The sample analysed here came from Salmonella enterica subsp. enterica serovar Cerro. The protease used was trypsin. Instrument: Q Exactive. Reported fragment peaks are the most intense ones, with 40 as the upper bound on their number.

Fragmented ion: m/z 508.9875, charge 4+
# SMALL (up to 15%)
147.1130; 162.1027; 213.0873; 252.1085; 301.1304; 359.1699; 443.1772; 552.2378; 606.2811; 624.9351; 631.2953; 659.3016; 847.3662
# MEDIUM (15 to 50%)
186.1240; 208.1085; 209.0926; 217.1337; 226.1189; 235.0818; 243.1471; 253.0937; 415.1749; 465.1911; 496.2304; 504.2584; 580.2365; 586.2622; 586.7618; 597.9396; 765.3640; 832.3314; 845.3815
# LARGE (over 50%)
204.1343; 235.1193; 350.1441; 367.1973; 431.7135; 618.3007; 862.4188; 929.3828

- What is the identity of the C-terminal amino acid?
  K, lysine.

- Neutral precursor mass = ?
  2031.921 Da, from (m/z − 1.00728) × 4.

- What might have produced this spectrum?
  KNPDETHPHDPFNHYGK
Estimated confidence: almost certain

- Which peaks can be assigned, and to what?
  147.11: y(1) | 186.12: y(2)-H2O | 204.13: y(2) | 213.09: internal PD | 226.12: b(2)-NH3 | 235.12: internal HP | 243.15: b(2) | 252.11: internal NH | 253.09: internal HD | 301.13: internal HY | 350.14: internal PHD | 359.17: internal PFN | 367.20: y(3) | 415.17: internal NHY | 431.71: y(7)^2+ | 443.18: internal PDET | 496.23: internal PFNH | 504.26: y(4) | 580.24: internal PDETH | 586.26: b(10)^2+ | 606.28: y(10)^2+ | 618.30: y(5) | 765.36: y(6) | 845.38: y(7)-NH3 | 847.37: y(14)^2+ | 862.42: y(7)

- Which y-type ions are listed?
  y1, y2, y3, y4, y5, y6, y7, y10 and y14.

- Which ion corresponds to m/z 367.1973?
  m/z 367.1973 = y(3); the last 3 residues (YGK), charge 1+.

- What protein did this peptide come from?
  NAD-dependent epimerase/dehydratase family protein (A6E75_09010, A0A2T9Q355), residues 118 to 134.

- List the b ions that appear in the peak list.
  b2 and b10.